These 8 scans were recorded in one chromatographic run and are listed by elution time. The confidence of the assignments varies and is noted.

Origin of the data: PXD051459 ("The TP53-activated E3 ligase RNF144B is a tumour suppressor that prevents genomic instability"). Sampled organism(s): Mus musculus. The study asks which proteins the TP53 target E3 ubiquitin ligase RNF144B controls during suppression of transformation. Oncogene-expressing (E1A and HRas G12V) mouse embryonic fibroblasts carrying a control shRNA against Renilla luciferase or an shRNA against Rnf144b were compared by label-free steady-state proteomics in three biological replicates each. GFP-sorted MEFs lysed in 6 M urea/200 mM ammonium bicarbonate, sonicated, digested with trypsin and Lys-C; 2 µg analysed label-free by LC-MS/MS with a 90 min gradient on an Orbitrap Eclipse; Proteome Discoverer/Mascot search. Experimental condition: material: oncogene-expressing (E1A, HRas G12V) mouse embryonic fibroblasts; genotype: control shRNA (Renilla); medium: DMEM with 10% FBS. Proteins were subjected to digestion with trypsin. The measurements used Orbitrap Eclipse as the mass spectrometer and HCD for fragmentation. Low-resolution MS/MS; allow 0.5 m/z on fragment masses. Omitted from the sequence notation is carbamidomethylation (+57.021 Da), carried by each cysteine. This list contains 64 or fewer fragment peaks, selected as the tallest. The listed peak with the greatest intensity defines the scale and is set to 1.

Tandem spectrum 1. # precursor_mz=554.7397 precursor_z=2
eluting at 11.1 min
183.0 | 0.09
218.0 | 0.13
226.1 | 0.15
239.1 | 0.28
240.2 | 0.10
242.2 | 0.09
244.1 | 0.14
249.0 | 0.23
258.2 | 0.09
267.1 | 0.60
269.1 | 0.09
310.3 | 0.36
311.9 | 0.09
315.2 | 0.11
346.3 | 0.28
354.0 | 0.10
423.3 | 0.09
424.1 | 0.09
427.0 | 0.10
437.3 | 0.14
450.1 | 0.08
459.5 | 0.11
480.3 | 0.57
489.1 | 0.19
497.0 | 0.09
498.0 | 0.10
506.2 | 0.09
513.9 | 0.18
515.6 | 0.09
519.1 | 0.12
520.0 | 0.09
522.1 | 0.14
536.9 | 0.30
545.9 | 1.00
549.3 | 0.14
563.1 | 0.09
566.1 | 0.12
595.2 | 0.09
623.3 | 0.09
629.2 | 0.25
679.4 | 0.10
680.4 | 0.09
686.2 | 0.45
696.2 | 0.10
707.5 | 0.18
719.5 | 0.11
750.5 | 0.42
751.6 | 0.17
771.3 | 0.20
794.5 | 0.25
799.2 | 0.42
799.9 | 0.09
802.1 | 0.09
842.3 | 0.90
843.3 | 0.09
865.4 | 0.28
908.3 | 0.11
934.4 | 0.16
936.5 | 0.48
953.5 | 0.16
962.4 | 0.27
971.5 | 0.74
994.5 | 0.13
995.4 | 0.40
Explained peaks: p-H2O^2 at 545.9; y7 at 842.3; y8 at 971.5; b2 at 267.1; y4 at 480.3; b6 at 686.2; b7 at 799.2; y2 at 310.3; a2 at 239.1; b8 at 962.4; b5 at 629.2; b2-H2O at 249.0; b3 at 354.0; y7 13C at 843.3; y3 at 423.3; y5 at 595.2
Ranking:
- HESCN(deam)GLYK, probability 0.99

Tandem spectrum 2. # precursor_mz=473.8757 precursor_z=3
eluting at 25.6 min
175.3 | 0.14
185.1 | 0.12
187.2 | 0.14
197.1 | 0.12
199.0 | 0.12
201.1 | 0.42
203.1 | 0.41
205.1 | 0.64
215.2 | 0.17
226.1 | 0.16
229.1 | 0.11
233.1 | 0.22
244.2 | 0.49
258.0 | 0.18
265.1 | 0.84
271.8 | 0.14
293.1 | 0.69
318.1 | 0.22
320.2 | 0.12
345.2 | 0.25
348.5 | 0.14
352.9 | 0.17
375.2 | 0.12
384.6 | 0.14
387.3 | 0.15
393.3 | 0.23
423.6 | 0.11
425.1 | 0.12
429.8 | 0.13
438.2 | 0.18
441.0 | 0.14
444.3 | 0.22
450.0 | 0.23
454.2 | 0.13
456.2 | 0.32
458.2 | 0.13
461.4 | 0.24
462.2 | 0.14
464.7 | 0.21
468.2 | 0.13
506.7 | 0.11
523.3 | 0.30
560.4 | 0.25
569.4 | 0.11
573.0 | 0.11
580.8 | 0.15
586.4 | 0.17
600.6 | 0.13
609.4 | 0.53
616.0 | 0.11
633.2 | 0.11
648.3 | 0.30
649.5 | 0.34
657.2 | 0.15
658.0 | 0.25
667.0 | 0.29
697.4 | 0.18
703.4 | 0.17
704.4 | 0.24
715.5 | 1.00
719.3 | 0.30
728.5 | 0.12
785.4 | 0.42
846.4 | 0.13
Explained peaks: y11^2 at 609.4; y7 at 785.4; b2 at 203.1; y6 at 648.3; y9^2 at 523.3; y12^2 at 667.0; y7^2 at 393.3; y8^2 at 450.0; y3 or b6^2 at 318.1; p-H2O^3 at 468.2; b2-H2O at 185.1; b4 at 375.2
Ranking:
- SDGDFLHNTN(deam)GNK, probability 0.70
- SDGDFLHN(deam)TNGNK, probability 0.25
Positional isomers that this scan does not fully resolve.

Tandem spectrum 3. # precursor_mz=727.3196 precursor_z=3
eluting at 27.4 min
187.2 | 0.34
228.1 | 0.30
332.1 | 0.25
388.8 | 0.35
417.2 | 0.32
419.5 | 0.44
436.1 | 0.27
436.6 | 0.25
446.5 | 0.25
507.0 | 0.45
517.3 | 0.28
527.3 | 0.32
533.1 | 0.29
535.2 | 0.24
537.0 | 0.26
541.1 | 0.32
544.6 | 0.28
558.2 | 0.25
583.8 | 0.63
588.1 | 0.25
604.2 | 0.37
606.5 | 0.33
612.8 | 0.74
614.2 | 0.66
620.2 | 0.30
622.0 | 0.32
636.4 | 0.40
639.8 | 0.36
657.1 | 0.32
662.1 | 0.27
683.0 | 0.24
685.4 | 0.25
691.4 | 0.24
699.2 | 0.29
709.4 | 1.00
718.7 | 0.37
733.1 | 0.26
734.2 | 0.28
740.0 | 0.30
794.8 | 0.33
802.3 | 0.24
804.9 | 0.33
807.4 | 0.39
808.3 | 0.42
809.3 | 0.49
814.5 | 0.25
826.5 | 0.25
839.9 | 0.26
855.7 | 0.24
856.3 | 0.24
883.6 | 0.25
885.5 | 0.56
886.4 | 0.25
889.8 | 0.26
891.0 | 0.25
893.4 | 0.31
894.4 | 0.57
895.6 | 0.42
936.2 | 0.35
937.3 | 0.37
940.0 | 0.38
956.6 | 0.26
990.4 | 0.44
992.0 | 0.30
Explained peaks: b12^2 at 612.8; y6 at 614.2; y9 at 885.5; y13^2 at 636.4; y5 at 527.3; b6-H2O at 620.2; y10 at 956.6; y7 at 685.4; y8 at 814.5; y9 13C at 886.4; b18^2 at 856.3
Ranking:
- N(deam)QEAGHEAAGEEAAEASGPPEK, probability 0.70
- NQ(deam)EAGHEAAGEEAAEASGPPEK, probability 0.15
- anything else, probability 0.15
Positional isomers that this scan does not fully resolve.

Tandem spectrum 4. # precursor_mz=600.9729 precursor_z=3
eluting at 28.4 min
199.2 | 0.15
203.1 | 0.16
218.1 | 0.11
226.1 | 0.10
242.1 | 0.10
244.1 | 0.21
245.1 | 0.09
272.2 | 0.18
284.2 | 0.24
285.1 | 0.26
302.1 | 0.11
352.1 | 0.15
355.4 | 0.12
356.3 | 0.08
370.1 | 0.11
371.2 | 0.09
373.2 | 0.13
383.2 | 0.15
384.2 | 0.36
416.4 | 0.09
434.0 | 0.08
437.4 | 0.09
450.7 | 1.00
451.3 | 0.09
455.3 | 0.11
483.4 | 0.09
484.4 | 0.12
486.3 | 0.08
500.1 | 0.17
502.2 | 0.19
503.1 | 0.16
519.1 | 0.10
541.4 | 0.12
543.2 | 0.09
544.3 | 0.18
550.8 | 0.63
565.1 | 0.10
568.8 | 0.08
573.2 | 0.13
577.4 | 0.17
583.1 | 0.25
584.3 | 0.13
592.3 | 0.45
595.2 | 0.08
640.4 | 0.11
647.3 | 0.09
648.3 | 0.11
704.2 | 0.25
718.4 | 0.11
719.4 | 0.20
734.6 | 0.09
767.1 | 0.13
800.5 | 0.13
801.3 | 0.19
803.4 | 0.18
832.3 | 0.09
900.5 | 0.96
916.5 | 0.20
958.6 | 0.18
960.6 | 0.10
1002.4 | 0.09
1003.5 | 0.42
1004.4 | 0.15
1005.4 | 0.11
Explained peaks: none
Ranking: none found

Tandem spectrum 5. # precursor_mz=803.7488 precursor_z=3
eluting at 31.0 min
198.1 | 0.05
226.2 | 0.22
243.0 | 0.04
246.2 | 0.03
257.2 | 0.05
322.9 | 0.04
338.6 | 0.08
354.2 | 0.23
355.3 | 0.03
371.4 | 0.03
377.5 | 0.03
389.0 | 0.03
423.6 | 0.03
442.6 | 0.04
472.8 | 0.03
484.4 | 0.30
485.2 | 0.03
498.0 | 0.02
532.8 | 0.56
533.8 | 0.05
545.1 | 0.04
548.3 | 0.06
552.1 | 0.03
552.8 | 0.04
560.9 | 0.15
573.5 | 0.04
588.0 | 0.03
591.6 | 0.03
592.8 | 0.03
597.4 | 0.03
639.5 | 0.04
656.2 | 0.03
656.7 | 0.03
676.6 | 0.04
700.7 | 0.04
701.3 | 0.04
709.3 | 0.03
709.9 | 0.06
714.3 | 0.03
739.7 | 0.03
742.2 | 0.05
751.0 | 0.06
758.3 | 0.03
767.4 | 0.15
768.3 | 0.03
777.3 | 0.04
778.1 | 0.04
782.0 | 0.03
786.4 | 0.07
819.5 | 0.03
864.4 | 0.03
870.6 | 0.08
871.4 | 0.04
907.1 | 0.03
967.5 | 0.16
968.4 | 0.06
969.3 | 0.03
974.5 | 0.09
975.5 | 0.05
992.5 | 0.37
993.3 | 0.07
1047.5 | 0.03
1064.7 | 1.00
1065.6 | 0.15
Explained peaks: y10 at 1064.7; y10^2 at 532.8; b9 at 992.5; y9^2 at 484.4; b2 at 226.2; y9 at 967.5; y10 13C at 1065.6; b9-H2O at 974.5; y8 at 870.6; b9 13C at 993.3; b5 at 548.3; y9 13C at 968.4; y8 13C at 871.4; b8 at 864.4; y2 at 246.2
Ranking:
- PQPPQQTSQPQQPPPTQQAVAR, probability 0.99

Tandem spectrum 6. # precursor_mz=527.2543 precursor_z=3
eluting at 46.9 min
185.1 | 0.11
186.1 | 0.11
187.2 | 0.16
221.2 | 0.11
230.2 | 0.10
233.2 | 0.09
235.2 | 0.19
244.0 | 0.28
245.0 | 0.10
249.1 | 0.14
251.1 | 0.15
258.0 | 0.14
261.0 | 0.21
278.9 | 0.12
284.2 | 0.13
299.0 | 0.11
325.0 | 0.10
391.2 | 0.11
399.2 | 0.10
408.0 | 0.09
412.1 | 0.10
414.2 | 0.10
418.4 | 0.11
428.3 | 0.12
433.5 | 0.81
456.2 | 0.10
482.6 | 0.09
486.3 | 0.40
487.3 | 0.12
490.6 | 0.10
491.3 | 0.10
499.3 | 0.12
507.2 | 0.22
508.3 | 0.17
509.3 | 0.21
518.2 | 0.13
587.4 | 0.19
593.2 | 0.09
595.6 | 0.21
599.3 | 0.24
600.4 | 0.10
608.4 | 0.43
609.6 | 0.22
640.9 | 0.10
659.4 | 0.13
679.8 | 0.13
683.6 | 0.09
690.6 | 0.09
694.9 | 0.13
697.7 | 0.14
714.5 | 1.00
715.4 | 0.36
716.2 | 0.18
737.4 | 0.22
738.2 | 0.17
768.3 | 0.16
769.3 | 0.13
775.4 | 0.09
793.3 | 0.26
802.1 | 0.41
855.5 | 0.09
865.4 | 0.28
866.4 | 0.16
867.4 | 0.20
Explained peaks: b6 at 714.5; y7^2 at 433.5; b4 or b8^2 at 486.3; b6 13C at 715.4; b2 or b4^2 at 244.0; b5 at 599.3; b5 13C at 600.4; y8^2 or y4-NH3 at 491.3
Ranking:
- RSLELDPCTGFQ(deam)R, probability 0.65
- R(cit)SLELDPCTGFQR, probability 0.05
- anything else, probability 0.30
Positional isomers that this scan does not fully resolve.

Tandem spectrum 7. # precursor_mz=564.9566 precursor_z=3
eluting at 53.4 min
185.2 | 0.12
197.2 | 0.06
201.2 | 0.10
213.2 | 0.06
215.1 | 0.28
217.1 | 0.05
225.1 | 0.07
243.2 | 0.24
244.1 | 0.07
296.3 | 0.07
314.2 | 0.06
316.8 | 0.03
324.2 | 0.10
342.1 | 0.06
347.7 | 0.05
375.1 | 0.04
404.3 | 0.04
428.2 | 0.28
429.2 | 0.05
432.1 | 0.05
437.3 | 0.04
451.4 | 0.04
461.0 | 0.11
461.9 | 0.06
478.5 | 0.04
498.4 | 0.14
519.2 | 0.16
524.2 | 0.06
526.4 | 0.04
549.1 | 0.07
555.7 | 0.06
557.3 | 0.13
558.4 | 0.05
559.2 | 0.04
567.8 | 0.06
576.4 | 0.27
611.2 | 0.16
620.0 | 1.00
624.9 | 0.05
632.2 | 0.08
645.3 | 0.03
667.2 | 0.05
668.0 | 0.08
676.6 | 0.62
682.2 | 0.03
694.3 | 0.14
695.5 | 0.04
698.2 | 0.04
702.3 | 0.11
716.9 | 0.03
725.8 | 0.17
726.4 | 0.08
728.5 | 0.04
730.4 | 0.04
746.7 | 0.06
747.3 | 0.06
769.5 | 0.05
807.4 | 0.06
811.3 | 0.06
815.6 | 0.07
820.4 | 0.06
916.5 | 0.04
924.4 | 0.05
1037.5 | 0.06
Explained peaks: y11^2 at 620.0; y12^2 at 676.6; a2 at 215.1; y4 at 428.2; y10^2 at 576.4; b2 at 243.2; y13^2 at 725.8; y9^2 at 519.2; y11-H2O^2 or y11-NH3^2 at 611.2; y6 at 694.3; y5 at 557.3; b3-H2O at 324.2; b2-H2O at 225.1; b3 at 342.1; y7 at 807.4; y9 at 1037.5; y4 13C at 429.2; y5 13C at 558.4; b4-H2O at 437.3; y7^2 at 404.3
Ranking:
- ELVLSNN(deam)DLHEPGVR, probability 0.75
- ELVLSN(deam)NDLHEPGVR, probability 0.10
Positional isomers that this scan does not fully resolve.

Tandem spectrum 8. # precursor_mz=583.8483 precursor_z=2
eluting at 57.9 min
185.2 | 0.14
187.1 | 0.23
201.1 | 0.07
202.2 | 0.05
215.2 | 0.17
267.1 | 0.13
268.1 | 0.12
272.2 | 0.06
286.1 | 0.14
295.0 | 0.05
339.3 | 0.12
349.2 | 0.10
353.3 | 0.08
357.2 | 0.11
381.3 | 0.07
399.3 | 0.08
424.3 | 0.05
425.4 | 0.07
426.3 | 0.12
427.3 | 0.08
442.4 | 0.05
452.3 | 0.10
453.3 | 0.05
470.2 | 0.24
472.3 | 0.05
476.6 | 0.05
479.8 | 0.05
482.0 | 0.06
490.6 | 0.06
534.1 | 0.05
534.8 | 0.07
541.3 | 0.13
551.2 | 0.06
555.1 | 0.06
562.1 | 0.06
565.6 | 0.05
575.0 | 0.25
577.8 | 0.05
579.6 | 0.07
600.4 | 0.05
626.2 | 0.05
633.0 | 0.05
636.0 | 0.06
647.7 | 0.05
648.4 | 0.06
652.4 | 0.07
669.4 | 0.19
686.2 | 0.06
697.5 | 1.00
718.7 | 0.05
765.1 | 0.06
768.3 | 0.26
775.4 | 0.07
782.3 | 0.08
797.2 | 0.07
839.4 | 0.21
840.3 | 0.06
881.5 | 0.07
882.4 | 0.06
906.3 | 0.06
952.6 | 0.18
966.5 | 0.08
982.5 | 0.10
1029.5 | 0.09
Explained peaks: b7 at 697.5; p-H2O^2 at 575.0; y4 at 470.2; a2 at 187.1; y8 at 839.4; y6 at 669.4; y9 at 952.6; b2 at 215.2; y5 at 541.3; a4 at 357.2; y4-H2O at 452.3; y8 13C at 840.3
Ranking:
- TLLGLQAPPTR, probability 0.99